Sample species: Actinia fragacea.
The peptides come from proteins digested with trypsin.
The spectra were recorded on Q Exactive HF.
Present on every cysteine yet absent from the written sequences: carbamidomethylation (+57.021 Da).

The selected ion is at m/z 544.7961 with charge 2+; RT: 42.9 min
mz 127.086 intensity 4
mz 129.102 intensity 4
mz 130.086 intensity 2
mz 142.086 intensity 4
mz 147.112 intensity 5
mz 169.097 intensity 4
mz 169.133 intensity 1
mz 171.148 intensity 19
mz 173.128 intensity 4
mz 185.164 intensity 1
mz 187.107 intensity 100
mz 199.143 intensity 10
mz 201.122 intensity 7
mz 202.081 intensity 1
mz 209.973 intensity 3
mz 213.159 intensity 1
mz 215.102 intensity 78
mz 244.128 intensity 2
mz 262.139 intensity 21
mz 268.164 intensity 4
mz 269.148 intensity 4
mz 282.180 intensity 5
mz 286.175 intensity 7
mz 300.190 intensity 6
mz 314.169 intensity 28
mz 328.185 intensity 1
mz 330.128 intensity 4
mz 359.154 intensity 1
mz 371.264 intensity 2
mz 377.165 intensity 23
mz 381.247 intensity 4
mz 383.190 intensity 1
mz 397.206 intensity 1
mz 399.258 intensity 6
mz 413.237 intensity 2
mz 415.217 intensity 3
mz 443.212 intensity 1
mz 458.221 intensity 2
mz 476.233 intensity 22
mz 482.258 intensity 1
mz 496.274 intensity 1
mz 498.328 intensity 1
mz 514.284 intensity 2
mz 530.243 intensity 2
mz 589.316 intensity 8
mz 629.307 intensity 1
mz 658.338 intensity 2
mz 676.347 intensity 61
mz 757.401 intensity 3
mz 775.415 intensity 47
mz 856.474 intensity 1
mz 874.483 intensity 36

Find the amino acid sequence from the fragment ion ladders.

With a charge of 2+, the precursor at m/z 544.7961 amounts to 1087.578 Da as a neutral molecule.

y ladder as read from the C-terminus, with water plus a proton (19.018) as the base:
y1 147.112: +128.094 = K
y2 262.139: +115.027 = D
y3 377.165: +115.026 = D
y4 476.233: +99.068 = V
y5 589.316: +113.083 = L/I
y6 676.347: +87.031 = S
y7 775.415: +99.068 = V
y8 874.483: +99.068 = V
Beyond the last y ion, up to the whole peptide (MH+): 214.10 = maybe D + V; order not shown

b ladder as read from the N-terminus, with a proton (1.007) as the base:
b2 215.102: +214.095 = maybe D + V; order not shown
b3 314.169: +99.067 = V
b4 413.237: +99.068 = V

Reading, N- to C-terminus: <gap 214.095>VVSLVDDK (unresolved stretches are given as masses). L is written for L/I.

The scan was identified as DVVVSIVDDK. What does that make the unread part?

- DV: calculated 214.095, observed 214.095
The whole peptide comes to 1087.576 Da, against 1087.578 measured.

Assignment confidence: firm, 99%
Labelled peaks:
y1-18	129.102
y1-17	130.086
y1	147.112
internal VV-28	171.148
internal SI-28	173.128
internal IV-28	185.164
a2	187.107
internal VV	199.143
internal SI	201.122
internal IV	213.159
b2	215.102
y2-18	244.128
y2	262.139
internal VSI-18	282.180
a3	286.175
internal VSI	300.190
b3	314.169
internal IVD	328.185
internal VDD	330.128
y3-18	359.154
y3	377.165
internal VVSI	399.258
b4	413.237
internal SIVD	415.217
internal IVDD	443.212
y4-18	458.221
y4	476.233
b5-18	482.258
y5	589.316
y6-18	658.338
y6	676.347
y7-18	757.401
y7	775.415
y8-18	856.474
y8	874.483